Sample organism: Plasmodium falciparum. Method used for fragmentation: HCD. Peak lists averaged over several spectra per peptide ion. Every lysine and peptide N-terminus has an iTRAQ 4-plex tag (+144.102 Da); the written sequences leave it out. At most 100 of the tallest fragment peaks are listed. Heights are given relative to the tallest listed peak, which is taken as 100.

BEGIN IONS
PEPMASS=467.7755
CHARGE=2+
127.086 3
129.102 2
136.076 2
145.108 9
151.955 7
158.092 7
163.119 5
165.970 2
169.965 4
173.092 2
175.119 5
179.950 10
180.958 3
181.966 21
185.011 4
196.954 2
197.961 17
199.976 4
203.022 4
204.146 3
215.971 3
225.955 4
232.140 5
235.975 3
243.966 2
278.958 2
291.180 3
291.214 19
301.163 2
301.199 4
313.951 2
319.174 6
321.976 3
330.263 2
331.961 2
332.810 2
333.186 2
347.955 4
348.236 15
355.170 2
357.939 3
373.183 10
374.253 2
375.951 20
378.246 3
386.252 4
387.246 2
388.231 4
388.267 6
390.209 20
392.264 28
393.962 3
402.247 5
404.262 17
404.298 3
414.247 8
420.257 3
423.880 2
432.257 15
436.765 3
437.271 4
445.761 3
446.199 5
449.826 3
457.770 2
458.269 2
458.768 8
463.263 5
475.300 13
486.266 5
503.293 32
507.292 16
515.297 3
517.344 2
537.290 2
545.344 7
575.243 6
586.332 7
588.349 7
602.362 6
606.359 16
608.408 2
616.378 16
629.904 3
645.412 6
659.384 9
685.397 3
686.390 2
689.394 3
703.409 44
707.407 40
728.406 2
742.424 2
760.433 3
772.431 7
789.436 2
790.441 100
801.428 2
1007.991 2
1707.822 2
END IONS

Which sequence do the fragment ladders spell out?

In neutral form, the 2+ precursor at m/z 467.7755 has a mass of 933.536 Da.

y series, read from the C-terminus, starting from water plus a proton (19.018):
y1 175.119: +156.101 = R
y3 333.186: +158.067 = a gap, perhaps A + S, or G + T
y4 390.209: +57.023 = G
y5 503.293: +113.084 = L/I
y6 616.378: +113.085 = L/I
y7 703.409: +87.031 = S
What is left from the last y ion to MH+: 231.13 = S with the terminal +144.10

Beginning at a proton (1.007), read the b ions from the N-terminus:
b1 232.140: +231.133 = S with the terminal +144.10
b2 319.174: +87.034 = S
b3 432.257: +113.083 = L/I
b4 545.344: +113.087 = L/I
b5 602.362: +57.018 = G
b6 659.384: +57.022 = G
b7 760.433: +101.049 = T
Last b ion to MH+ minus water: 156.10 = R

The match is the peptide SSILGGTR. Its calculated mass is 933.537 Da. The mass differences alone cannot distinguish L from I.

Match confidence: 99%
Annotation: 175.119: y_1 | 333.186: y_3 | 390.209: y_4 | 503.293: y_5 | 616.378: y_6 | 703.409: y_7 | 232.140: b_1 | 319.174: b_2 | 432.257: b_3 | 545.344: b_4 | 602.362: b_5 | 659.384: b_6 | 760.433: b_7 | 158.092: y_1-NH3 | 373.183: y_4-NH3 | 486.266: y_5-NH3 | 685.397: y_7-H2O | 301.163: b_2-H2O | 414.247: b_3-H2O | 742.424: b_7-H2O | 204.146: a_1 | 291.180: a_2 | 404.262: a_3 | 517.344: a_4 | 458.768: prec-H2O++ | 145.108: whole tag | 686.390: y_7-H2O isotope